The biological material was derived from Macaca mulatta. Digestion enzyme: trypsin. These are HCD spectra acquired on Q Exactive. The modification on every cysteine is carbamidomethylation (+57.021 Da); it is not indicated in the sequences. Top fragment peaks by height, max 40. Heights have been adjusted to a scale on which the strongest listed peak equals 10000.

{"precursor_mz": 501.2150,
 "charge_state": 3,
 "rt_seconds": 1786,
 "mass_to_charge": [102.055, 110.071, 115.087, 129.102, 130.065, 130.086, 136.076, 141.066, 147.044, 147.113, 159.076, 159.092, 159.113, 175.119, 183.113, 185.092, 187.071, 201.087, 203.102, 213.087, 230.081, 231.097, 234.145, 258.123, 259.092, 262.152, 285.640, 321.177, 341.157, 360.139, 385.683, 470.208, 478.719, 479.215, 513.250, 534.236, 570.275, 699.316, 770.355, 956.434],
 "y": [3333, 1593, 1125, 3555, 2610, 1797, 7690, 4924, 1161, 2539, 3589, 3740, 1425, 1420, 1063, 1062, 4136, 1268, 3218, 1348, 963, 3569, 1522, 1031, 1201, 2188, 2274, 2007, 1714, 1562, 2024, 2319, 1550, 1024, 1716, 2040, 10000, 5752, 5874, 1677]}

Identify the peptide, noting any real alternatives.
  ADTEEWAEGGGHSR, confident

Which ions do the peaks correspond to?
570.28 is y6 | 770.36 is y8 | 699.32 is y7 | 187.07 is b2 | 159.09 is immonium W | 159.08 is a2 | 231.10 is internal-TE | 102.06 is immonium E | 203.10 is internal-TE-CO | 470.21 is y9-NH3 2+ | 285.64 is y6 2+ | 262.15 is y2 | 534.24 is y10-H2O 2+ | 385.68 is y8 2+ | 513.25 is y5 | 341.16 is y7-H2O 2+ | 956.43 is y9 | 110.07 is immonium H | 360.14 is internal-TEE | 478.72 is y9 2+ | 175.12 is y1 | 213.09 is internal-TE-H2O | 201.09 is internal-AE | 259.09 is internal-EE | 258.12 is internal-WA